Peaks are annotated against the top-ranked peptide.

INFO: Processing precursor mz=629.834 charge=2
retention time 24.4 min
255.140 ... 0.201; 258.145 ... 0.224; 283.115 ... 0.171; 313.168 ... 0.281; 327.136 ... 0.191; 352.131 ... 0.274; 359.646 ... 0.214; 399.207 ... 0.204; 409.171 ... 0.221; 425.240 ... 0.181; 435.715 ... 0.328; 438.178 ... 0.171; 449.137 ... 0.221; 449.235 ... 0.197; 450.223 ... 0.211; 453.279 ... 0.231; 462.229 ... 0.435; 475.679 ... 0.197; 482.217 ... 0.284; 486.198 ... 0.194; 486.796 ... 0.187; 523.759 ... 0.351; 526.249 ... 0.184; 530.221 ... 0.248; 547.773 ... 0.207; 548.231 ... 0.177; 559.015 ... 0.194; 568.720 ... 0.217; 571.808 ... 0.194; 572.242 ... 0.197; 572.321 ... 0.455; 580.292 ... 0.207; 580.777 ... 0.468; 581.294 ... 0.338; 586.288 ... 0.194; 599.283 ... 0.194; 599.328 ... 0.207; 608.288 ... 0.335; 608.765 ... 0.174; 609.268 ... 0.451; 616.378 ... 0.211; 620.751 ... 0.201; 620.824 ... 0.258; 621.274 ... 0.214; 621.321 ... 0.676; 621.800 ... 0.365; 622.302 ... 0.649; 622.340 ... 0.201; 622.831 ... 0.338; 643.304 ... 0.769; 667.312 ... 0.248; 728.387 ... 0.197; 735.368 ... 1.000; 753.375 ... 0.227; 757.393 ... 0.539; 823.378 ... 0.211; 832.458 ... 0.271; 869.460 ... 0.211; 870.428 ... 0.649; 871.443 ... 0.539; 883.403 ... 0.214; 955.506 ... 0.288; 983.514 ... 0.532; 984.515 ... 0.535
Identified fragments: 572.321: y9 2+ | 530.221: b4 | 643.304: b5 +L | 870.428: b7 +IN | 435.715: b7 2+ | 983.514: b8 +L | 258.145: y2-H2O | 547.773: b9-H2O 2+ | 620.824: precursor-H2O 2+ | 621.321: precursor-NH3 2+ | 984.515: b8 isotope
Ranking:
#1 DREELINLEK (confidence 0.99)
Mods: none
Monoisotopic mass: 1257.6565 Da
Cleavages seen: 5 of 9
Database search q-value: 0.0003
Observed mass: 1257.653 Da
Order not fixed by the main ion series: R2-E4, I6-N7, E9-K10

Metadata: Sampled organism(s): Flavobacterium sp. F52. Cultures harvested at mid-late growth, lysed by boiling in LDS buffer, single SDS-PAGE gel band excised, reduced/alkylated, trypsin digested; nanoLC-ESI-MS/MS on Orbitrap Fusion, 60 min gradient, 25 cm column; MaxQuant LFQ. Recorded for this sample: strain: DSM2064 (UW101); material: whole cells; medium: minimal A medium with xyloglucan. Digest: trypsin. Spectrometer: Orbitrap Fusion.